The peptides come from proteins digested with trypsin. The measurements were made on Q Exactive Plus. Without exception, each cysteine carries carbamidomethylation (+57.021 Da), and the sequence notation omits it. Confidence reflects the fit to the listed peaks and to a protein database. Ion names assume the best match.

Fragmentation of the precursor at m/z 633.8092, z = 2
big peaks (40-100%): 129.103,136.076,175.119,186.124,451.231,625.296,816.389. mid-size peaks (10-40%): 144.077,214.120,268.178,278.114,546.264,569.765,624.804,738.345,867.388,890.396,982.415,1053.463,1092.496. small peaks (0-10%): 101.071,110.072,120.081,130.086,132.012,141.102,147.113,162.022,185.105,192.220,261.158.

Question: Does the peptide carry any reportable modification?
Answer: No, none to report.

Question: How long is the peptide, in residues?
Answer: 10 residues.

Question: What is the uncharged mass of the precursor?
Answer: It comes to 1265.604 Da, via (m/z − 1.00728) × 2.

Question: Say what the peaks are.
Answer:
- y1 +R, 175.119
- y3 +FE, 451.231
- y6 +ATD, 738.345
- y7 +E, 867.388
- y8 +D, 982.415
- y9++ +R, 569.765
- b7, 816.389
- b9 +FE, 1092.496
- b2-NH3, 268.178
- parent-H2O++, 624.804
- parent-NH3++, 625.296
- immonium F, 120.081

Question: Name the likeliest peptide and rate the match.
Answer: KRDEATDFER [confident]

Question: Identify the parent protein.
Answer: 60S ribosomal protein L14, putative (PF3D7_1431700, Q8ILE8), residues 119 to 128.

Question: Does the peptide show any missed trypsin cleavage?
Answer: n = 2; after K1 and R2.